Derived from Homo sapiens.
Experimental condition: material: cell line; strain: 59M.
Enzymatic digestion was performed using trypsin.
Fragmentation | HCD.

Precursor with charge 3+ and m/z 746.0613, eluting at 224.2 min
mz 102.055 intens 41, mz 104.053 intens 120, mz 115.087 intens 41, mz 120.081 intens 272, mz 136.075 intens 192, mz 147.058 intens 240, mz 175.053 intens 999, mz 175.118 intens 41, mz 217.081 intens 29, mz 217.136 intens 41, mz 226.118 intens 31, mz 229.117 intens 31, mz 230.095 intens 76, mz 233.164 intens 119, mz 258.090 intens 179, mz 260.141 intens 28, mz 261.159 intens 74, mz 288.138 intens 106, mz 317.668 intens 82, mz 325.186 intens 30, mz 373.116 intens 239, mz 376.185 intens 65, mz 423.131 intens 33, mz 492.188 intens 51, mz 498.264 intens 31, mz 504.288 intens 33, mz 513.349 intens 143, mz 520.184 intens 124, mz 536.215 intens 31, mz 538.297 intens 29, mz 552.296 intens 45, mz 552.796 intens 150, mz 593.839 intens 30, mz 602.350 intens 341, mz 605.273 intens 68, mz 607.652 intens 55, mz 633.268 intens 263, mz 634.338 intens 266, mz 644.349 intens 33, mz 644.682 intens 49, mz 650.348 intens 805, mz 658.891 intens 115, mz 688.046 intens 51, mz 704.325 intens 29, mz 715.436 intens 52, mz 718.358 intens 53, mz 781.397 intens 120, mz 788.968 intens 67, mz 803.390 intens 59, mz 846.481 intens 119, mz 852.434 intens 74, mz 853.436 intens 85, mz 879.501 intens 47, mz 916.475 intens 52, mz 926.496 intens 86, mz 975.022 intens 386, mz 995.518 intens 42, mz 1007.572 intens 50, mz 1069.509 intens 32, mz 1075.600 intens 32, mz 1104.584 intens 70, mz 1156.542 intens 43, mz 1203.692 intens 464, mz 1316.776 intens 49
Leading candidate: [+43.0058]-MIPC[+57.0215]DFLIPVQTQHPIRK, 99%
Mass error: -1.6 ppm
Explained intensity: 74%
Backbone bonds with an ion: 10 of 17
Taxon: Homo sapiens
Neutral mass: 2235.162 Da
Order taken from the database: P9-V10, Q11-H14, P15-K18
Explained peaks:
mz 102.055 intens 41 "?", mz 104.053 intens 120 "imm(M)", mz 115.087 intens 41 "?", mz 120.081 intens 272 "imm(F)", mz 136.075 intens 192 "?", mz 147.058 intens 240 "a1", mz 175.053 intens 999 "b1", mz 175.118 intens 41 "?", mz 217.081 intens 29 "?", mz 217.136 intens 41 "?", mz 226.118 intens 31 "?", mz 229.117 intens 31 "?", mz 230.095 intens 76 "int. PC[+57.0215]-CO", mz 233.164 intens 119 "int. FL-CO", mz 258.090 intens 179 "int. PC[+57.0215]", mz 260.141 intens 28 "a2", mz 261.159 intens 74 "int. FL", mz 288.138 intens 106 "b2", mz 317.668 intens 82 "?", mz 325.186 intens 30 "int. PVQ", mz 373.116 intens 239 "int. PC[+57.0215]D", mz 376.185 intens 65 "int. DFL", mz 423.131 intens 33 "int. C[+57.0215]DF", mz 492.188 intens 51 "?", mz 498.264 intens 31 "?", mz 504.288 intens 33 "y8²⁺", mz 513.349 intens 143 "y4", mz 520.184 intens 124 "int. PC[+57.0215]DF", mz 536.215 intens 31 "int. C[+57.0215]DFL", mz 538.297 intens 29 "?", mz 552.296 intens 45 "?", mz 552.796 intens 150 "?", mz 593.839 intens 30 "y10-NH3²⁺", mz 602.350 intens 341 "y10²⁺", mz 605.273 intens 68 "?", mz 607.652 intens 55 "?", mz 633.268 intens 263 "int. PC[+57.0215]DFL", mz 634.338 intens 266 "?", mz 644.349 intens 33 "?", mz 644.682 intens 49 "?", mz 650.348 intens 805 "y16³⁺", mz 658.891 intens 115 "y11²⁺", mz 688.046 intens 51 "y17³⁺", mz 704.325 intens 29 "?", mz 715.436 intens 52 "y12²⁺", mz 718.358 intens 53 "?", mz 781.397 intens 120 "?", mz 788.968 intens 67 "y13²⁺", mz 803.390 intens 59 "?", mz 846.481 intens 119 "y14²⁺", mz 852.434 intens 74 "?", mz 853.436 intens 85 "?", mz 879.501 intens 47 "?", mz 916.475 intens 52 "?", mz 926.496 intens 86 "y15²⁺", mz 975.022 intens 386 "y16²⁺", mz 995.518 intens 42 "?", mz 1007.572 intens 50 "y8", mz 1069.509 intens 32 "?", mz 1075.600 intens 32 "?", mz 1104.584 intens 70 "?", mz 1156.542 intens 43 "?", mz 1203.692 intens 464 "y10", mz 1316.776 intens 49 "y11"